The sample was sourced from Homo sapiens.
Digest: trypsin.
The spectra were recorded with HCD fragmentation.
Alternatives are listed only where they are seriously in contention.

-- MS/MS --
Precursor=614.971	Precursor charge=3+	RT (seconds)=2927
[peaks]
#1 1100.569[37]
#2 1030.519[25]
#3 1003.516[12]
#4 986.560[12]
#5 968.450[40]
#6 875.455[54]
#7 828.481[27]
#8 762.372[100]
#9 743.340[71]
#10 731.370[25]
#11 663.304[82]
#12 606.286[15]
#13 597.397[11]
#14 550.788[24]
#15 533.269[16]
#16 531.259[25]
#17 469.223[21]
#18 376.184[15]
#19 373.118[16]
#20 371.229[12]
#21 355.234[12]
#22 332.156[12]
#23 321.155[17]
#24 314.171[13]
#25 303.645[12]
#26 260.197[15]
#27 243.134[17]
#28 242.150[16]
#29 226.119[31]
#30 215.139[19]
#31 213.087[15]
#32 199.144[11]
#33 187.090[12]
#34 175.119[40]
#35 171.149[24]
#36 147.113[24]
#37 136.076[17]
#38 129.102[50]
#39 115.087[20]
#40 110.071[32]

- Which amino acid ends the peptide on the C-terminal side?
  It is arginine (R).

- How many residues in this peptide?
  The peptide has 15 residues.

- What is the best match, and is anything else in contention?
  KLEC[Carbamidomethyl]PDPQIVGHYMR, confident, 99%

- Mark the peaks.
  110.071 -> Imm-H | 136.076 -> Imm-Y | 175.119 -> y1 | 213.087 -> PD internal | 215.139 -> LE-CO internal | 226.119 -> PQ internal | 242.150 -> QI internal | 243.134 -> LE internal | 303.645 -> y4++ | 332.156 -> y5++ | 371.229 -> b3 | 373.118 -> C[Carbamidomethyl]PD internal | 469.223 -> y3 | 531.259 -> b4 | 550.788 -> y9++ | 606.286 -> y4 | 663.304 -> y5 | 743.340 -> b6 | 762.372 -> y6 | 875.455 -> y7 | 968.450 -> b8 | 1003.516 -> y8 | 1100.569 -> y9

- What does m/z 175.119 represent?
  Ion y1 is the peak at m/z 175.119: the last residue (R), charge 1+.

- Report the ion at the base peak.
  The ion y6 accounts for m/z 762.372: the last 6 residues (VGHYMR), charge 1+.